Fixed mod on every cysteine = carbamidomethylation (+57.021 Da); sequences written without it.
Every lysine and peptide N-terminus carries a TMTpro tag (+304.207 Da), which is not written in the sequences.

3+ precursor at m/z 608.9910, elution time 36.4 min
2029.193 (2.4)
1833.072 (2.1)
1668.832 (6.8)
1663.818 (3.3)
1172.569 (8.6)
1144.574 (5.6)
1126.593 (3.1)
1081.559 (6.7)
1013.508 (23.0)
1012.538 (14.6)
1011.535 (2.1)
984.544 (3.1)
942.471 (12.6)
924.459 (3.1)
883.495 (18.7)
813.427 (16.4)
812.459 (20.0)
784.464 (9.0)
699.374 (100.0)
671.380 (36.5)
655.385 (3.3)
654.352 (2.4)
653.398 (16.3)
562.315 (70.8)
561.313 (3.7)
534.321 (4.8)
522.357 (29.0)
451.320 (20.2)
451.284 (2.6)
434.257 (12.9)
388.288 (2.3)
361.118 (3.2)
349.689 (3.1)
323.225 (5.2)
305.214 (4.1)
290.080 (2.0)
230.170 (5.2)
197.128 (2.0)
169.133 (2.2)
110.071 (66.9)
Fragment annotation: 451.320 y1, 522.357 y2, 653.398 y3, 813.427 y4, 942.471 y5, 1013.508 y6, 1126.593 y7, 434.257 b1, 562.315 b2, 699.374 b3, 812.459 b4, 883.495 b5, 1012.538 b6, 1172.569 b7, 924.459 y5-H2O, 534.321 a2, 671.380 a3, 784.464 a4, 984.544 a6, 1144.574 a7, 290.080 EC internal, 361.118 AEC internal, 110.071 imm H, 305.214 tag ion
Peptide: EQHIAECMAK - almost certain
PTMs: only the fixed ones
Formula: C65[13C]14H131N17[15N]4O23S2
Theoretical neutral mass: 1823.9519 Da
Matched intensity: 90%
Bonds covered: 9 of 9
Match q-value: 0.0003
Protein: Large ribosomal subunit protein mL64 (Gadd45gip1, Q5XJW2)
Location: 118-127
Protein's organism: Rattus norvegicus
Precursor neutral mass: 1823.951 Da
Order not fixed by the main ion series: none

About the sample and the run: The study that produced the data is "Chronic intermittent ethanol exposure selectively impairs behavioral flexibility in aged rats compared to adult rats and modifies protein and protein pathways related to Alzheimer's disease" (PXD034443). Sample origin: Rattus norvegicus. Experimental condition: material: hippocampus; time: young adult (8 weeks old at start); tmt mix: ethanol gavage and water gavage rats; fraction: 20. Enzyme used for proteolysis: trypsin. Data acquired on Q Exactive HF.